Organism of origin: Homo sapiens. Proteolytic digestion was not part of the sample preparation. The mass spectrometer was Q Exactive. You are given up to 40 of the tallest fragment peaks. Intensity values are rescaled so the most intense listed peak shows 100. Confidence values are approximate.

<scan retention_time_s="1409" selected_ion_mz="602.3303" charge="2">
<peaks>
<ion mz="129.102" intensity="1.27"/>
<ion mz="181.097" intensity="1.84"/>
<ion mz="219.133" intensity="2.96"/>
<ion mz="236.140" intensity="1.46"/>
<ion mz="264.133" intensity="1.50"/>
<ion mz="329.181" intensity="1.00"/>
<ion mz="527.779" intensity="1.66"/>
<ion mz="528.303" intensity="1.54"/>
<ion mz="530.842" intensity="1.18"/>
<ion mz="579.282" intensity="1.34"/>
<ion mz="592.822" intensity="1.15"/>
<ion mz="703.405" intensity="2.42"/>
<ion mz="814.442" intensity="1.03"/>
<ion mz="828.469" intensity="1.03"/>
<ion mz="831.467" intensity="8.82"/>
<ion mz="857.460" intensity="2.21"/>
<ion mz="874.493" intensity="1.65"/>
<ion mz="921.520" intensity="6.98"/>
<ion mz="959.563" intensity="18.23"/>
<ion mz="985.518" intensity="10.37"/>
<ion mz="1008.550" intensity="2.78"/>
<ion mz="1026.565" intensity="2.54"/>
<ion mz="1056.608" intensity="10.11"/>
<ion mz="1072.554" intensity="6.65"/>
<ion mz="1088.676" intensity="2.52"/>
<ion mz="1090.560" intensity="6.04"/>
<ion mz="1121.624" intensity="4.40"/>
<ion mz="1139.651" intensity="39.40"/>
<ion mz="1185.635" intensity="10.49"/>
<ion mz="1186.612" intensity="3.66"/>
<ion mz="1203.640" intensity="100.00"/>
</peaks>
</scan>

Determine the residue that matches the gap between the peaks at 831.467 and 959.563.
It works out to 128.096, which fits lysine (K) (residue mass 128.095).

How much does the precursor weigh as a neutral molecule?
1202.646 Da, from (m/z − 1.00728) × 2.

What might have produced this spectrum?
M[Oxidation]PKQRSLQSL - 99%

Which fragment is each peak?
{"y2": 219.133, "y6": 703.405, "y7": 831.467, "y8": 959.563, "y9": 1056.608, "b5^2+": 329.181, "b7": 857.460, "b8": 985.518, "b9": 1072.554, "y7-NH3": 814.442, "b2-CH4SO": 181.097, "b8-CH4SO": 921.520, "b9-CH4SO": 1008.550, "b9-H2O^2+": 527.779}

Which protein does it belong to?
Structural maintenance of chromosomes protein 3 (SMC3, Q9UQE7), residues 754 to 763.

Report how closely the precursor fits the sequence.
The calculated value is m/z 602.3293, and the resulting error is +1.6 ppm.